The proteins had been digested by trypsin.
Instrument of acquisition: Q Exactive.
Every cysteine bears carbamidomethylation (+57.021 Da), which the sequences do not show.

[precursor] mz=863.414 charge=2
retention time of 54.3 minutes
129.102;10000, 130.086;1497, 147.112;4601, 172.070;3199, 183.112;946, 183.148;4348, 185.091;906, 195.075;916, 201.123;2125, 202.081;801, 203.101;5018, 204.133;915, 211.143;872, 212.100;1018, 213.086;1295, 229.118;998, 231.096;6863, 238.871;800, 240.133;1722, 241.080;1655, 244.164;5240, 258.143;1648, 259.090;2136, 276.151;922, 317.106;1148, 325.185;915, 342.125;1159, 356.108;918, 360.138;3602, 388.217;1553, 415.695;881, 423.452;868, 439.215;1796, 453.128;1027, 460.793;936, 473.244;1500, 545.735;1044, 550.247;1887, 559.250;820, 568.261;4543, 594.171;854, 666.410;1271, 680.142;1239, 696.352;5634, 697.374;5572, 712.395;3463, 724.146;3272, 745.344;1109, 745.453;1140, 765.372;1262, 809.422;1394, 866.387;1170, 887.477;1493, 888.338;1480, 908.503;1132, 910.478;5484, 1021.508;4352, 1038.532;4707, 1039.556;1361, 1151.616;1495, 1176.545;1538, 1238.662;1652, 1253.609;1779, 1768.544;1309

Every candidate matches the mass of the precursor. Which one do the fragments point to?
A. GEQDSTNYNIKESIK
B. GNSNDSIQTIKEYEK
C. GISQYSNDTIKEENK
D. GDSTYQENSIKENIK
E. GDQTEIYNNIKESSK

The peptide is GNSNDSIQTIKEYEK (B).

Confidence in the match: 99%
Annotated peaks: 129.102 [y1-H2O+]; 696.352 [y5+]; 910.478 [y7+]; 1038.532 [y8+]; 147.112 [y1+]; 568.261 [y4+]; 1021.508 [y8-NH3+]; 172.070 [b2+]; 550.247 [y4-H2O+]; 439.215 [y3+]; 1238.662 [y10+]; 258.143 [y2-H2O+]; 130.086 [y1-NH3+]; 1151.616 [y9+]; 809.422 [y6+]; 317.106 [SND internal]; 276.151 [y2+]